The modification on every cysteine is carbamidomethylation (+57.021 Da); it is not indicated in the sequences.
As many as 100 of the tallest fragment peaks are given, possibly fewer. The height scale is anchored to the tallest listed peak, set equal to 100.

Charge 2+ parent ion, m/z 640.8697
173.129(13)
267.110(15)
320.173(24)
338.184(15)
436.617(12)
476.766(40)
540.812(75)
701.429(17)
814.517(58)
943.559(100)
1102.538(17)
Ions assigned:
  701.429 y5
  814.517 y6
  943.559 y7
  540.812 y8++
  338.184 b3
  320.173 b3-H2O
  173.129 a2
  267.110 HE internal
ID: SIHELEK[Formyl]IRK - 0.35 / none of these - 0.65

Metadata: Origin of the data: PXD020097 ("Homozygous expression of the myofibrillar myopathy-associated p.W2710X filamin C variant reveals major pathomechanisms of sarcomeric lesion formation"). Taxonomy: Mus musculus. Experimental condition: material: soleus muscle fiber sarcoplasm, laser-microdissected; extract: tryptic digest. Enzyme: trypsin. Analysis was carried out on Q Exactive.